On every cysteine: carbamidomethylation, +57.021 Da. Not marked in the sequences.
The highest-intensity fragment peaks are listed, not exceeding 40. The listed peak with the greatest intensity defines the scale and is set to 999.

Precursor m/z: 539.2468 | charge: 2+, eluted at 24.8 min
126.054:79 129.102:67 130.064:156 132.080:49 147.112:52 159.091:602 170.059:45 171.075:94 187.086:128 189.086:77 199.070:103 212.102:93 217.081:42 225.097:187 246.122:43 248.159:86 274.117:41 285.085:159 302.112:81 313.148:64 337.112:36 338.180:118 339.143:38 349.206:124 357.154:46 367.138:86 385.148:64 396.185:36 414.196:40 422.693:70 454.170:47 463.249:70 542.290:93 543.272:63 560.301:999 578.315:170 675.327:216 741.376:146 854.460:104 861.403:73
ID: ESWDPNTTK, very strong, 99%
Modifications: none
Elemental formula: C46H68N12O18
Precursor mass error: +1.5 ppm
Bond coverage: 7 of 8
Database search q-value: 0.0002
Protein: Nucleoporin NUP57 (NUP57, P48837)
Location: 297-305
Marked peaks:
m/z 560.301: y5
m/z 159.091: immonium W
m/z 675.327: y6
m/z 349.206: y3
m/z 199.070: b2-H2O
m/z 212.102: int(PN)
m/z 542.290: y5-H2O
m/z 248.159: y2
m/z 302.112: int(WD)
m/z 189.086: a2
m/z 861.403: y7
m/z 463.249: y4
m/z 422.693: y7-NH3++
m/z 129.102: y1-H2O
m/z 385.148: b3-H2O
m/z 313.148: int(PNT)
m/z 543.272: y5-NH3
m/z 147.112: y1
m/z 246.122: int(SW-CO)
m/z 217.081: b2
m/z 274.117: int(SW)
m/z 414.196: int(PNTT)

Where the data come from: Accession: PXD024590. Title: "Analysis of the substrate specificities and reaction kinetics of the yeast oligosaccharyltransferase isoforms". Organism of origin: Saccharomyces cerevisiae. Sample details: strain: BY4742 derivative; material: purified oligosaccharyltransferase complex; genotype: OST3 complex only (ost6 deletion, OST3 overexpression, OST4-1D4 tag); extract: tryptic peptides, EndoH deglycosylated. The proteins were cleaved with trypsin. MS instrument: Q Exactive | fragmentation: HCD.